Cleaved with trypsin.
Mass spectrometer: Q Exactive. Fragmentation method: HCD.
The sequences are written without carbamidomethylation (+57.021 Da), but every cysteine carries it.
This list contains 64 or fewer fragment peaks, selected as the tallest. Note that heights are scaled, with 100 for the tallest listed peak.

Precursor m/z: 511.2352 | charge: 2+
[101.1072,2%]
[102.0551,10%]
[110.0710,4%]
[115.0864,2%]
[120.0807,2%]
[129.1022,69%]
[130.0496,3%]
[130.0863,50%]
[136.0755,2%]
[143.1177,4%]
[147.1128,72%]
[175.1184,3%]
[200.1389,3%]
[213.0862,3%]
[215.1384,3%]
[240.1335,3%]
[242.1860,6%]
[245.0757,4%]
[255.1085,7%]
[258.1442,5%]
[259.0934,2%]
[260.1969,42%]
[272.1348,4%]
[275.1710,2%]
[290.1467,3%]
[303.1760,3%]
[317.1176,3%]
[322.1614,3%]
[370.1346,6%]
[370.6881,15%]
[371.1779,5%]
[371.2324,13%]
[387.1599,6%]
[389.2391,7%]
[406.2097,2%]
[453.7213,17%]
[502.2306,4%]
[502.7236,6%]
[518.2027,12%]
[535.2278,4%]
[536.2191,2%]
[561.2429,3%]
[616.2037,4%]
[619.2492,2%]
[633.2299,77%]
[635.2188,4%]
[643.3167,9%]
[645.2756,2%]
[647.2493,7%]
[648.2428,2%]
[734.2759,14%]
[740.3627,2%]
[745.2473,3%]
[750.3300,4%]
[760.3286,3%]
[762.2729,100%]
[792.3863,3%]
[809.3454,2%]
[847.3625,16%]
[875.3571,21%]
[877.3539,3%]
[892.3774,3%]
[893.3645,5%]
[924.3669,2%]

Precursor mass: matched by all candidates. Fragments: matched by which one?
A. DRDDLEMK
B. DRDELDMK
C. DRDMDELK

DRDMDELK, candidate C.

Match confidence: 99%
What each peak is:
m/z 101.1072: imm K
m/z 102.0551: imm E
m/z 129.1022: y1-H2O
m/z 130.0863: y1-NH3
m/z 147.1128: y1
m/z 242.1860: y2-H2O
m/z 245.0757: DE internal
m/z 255.1085: b2-NH3
m/z 260.1969: y2
m/z 272.1348: b2
m/z 317.1176: b5++
m/z 370.1346: b3-NH3
m/z 371.2324: y3-H2O
m/z 387.1599: b3
m/z 389.2391: y3
m/z 453.7213: y7++
m/z 502.2306: precursor-H2O++
m/z 502.7236: precursor-NH3++
m/z 518.2027: b4
m/z 616.2037: b5-NH3
m/z 633.2299: b5
m/z 734.2759: a6
m/z 745.2473: b6-NH3
m/z 750.3300: y6
m/z 762.2729: b6
m/z 847.3625: a7
m/z 875.3571: b7